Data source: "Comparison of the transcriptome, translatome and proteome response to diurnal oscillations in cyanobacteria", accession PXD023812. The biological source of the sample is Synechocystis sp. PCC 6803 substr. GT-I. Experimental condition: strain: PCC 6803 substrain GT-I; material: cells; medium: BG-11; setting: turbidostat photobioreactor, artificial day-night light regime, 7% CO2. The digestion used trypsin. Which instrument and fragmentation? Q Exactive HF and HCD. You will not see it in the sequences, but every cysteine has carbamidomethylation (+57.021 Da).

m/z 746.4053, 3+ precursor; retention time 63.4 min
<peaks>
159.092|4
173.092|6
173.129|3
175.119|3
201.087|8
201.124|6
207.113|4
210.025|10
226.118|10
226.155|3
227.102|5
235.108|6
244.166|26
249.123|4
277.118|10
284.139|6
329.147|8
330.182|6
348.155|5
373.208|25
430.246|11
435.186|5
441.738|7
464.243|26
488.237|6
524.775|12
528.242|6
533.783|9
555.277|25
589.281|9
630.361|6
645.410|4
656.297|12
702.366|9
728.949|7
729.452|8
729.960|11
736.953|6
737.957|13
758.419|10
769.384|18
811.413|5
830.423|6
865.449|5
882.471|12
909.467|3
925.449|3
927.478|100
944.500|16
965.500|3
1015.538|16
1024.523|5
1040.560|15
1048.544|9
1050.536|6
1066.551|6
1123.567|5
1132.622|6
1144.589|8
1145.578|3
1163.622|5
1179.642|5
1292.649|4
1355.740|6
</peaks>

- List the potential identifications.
  AEQQAQILTTLLPQLTDPEK (confidence 95%)

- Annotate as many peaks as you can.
  173.09,a2
201.09,b2
226.12,int PQ
227.10,int PE
329.15,b3
373.21,y3
464.24,y8++
488.24,y4
528.24,b5
555.28,int PQLTD
589.28,y5
656.30,b6
702.37,y6
769.38,b7
830.42,y7
865.45,b8-NH3
882.47,b8
909.47,y8-H2O
927.48,y8
965.50,b9-H2O
1040.56,y9
1066.55,b10-H2O
1179.64,b11-H2O
1355.74,y12

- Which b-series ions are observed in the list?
  b2, b3, b5, b6, b7 and b8.

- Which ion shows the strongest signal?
  At m/z 927.478 the ion is y8, which denotes the last 8 residues (PQLTDPEK), charge 1+.

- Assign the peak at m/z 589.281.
  The peak at m/z 589.281 is y5: the last 5 residues (TDPEK), charge 1+.